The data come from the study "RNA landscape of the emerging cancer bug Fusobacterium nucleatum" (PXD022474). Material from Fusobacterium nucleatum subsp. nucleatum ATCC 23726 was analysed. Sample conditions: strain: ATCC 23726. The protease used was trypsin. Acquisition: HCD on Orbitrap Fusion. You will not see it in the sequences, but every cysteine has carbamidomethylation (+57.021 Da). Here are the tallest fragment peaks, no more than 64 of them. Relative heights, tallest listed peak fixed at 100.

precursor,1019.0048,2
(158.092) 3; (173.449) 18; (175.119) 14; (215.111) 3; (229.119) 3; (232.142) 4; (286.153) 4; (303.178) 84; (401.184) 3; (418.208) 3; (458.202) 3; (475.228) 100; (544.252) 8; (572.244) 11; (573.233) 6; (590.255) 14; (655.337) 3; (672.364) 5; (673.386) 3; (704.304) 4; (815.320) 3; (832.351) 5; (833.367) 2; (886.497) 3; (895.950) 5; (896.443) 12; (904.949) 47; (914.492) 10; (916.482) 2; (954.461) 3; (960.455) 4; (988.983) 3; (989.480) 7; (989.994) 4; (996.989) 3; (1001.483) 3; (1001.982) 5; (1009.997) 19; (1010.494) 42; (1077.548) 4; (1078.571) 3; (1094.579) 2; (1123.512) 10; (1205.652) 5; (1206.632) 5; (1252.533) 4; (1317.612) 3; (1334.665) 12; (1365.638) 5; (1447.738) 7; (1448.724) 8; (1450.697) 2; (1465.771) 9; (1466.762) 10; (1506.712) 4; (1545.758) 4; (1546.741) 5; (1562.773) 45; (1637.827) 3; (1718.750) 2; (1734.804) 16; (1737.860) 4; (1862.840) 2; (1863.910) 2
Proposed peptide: IDVTSRLEYKQNN[Deamidated]GDAGR (0.99)
Modifications: deamidation on N13
Precursor mass error: +1.3 ppm
Intensity explained: 79%
From protein: Major outer membrane protein (HMPREF0397_1003, D5RCR8)
Taxon: Fusobacterium nucleatum
Precursor neutral mass: 2035.995 Da
Peak identities: 175.119 [y1], 232.142 [y2], 303.178 [y3], 418.208 [y4], 475.228 [y5], 590.255 [y6], 704.304 [y7], 832.351 [y8], 960.455 [y9], 1123.512 [y10], 1252.533 [y11], 1365.638 [y12], 904.949 [y16²⁺], 229.119 [b2], 672.364 [b6], 914.492 [b8], 1077.548 [b9], 1205.652 [b10], 1447.738 [b12], 1562.773 [b13], 1734.804 [b15], 158.092 [y1-NH3], 215.111 [y2-NH3], 286.153 [y3-NH3], 401.184 [y4-NH3], 458.202 [y5-NH3], 572.244 [y6-H2O], 573.233 [y6-NH3], 815.320 [y8-NH3], 895.950 [y16-H2O²⁺], 896.443 [y16-NH3²⁺], 655.337 [b6-NH3], 1545.758 [b13-NH3], 886.497 [a8], 1009.997 [prec-H2O²⁺], 1010.494 [prec-NH3²⁺]